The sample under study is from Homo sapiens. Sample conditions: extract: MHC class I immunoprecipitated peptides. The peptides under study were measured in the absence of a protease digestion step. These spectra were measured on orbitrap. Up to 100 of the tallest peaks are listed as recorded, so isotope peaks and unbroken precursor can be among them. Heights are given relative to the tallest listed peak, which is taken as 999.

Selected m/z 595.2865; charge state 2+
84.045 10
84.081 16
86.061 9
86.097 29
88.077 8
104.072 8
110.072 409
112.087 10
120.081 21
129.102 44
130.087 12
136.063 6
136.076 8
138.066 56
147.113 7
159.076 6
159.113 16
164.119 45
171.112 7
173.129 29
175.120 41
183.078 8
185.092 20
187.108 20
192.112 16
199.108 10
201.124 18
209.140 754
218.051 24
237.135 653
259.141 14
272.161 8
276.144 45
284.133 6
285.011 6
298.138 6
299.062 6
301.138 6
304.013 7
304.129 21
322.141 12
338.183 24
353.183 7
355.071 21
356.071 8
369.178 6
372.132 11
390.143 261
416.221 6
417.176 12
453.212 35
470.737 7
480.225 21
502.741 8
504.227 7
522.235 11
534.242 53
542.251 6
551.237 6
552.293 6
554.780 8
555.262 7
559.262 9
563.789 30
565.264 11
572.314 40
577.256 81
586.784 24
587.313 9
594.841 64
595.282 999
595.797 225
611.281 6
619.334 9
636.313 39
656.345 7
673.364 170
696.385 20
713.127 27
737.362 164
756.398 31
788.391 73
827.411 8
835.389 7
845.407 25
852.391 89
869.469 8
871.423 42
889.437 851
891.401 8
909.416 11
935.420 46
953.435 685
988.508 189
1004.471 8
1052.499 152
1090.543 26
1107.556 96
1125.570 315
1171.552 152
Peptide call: HVTDTGVGM[+15.9949]TR, 0.99
Molecular formula: C47H80N16O18S
Calculated mass: 1188.5557 Da
Precursor mass error: +2.3 ppm
Explained intensity: 71%
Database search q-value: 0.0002
Organism: Homo sapiens
Neutral mass: 1188.558 Da
Order taken from the database: G8-T10
Assignments:
* 175.120 = y1
* 480.225 = y4
* 636.313 = y6
* 737.362 = y7
* 852.391 = y8
* 953.435 = y9
* 1052.499 = y10
* 237.135 = b2
* 338.183 = b3
* 453.212 = b4
* 611.281 = b6
* 259.141 = y2-17
* 572.314 = y6-64
* 673.364 = y7-64
* 788.391 = y8-64
* 889.437 = y9-64
* 935.420 = y9-18
* 988.508 = y10-64
* 209.140 = a2
* 595.282 = precursor(2+)
* 159.076 = internal TG
* 173.129 = internal VT-28
* 201.124 = internal VT
* 110.072 = immonium H
* 112.087 = immonium R-17